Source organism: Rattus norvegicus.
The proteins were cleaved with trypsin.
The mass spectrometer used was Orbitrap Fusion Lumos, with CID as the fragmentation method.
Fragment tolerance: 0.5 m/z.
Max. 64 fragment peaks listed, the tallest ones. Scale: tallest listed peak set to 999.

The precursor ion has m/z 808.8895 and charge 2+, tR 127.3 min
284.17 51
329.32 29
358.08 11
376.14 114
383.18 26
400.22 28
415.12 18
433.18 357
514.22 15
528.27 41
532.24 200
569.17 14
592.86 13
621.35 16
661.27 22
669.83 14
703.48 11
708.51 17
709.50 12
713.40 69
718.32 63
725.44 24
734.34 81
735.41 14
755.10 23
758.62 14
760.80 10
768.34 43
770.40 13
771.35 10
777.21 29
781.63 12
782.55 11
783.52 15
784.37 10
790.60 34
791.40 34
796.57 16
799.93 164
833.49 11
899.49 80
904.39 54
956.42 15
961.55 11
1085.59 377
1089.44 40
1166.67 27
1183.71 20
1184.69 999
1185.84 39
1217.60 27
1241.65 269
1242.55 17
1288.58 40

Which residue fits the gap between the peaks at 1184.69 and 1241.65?
A gap of 56.96 fits glycine (G), residue mass 57.02.

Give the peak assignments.
y3 (376.14), y4 (433.18), y5 (532.24), y6 (661.27), y7 (718.32), y9 (904.39), y11 (1089.44), y12 (1217.60), y13 (1288.58), b1 (329.32), b2 (400.22), b3 (528.27), b5 (713.40), b7 (899.49), b9 (1085.59), b10 (1184.69), b11 (1241.65), b10-H2O (1166.67), p-H2O++ (799.93), b10 M+1 (1185.84), b11 M+1 (1242.55)

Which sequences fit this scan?
(+229.16)-VAQGQGEGEVGPEM
How sure: secure, 99%
Also possible: none in contention

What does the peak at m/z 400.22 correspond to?
Peak m/z 400.22 -> b2: the first 2 residues (VA), charge 1+.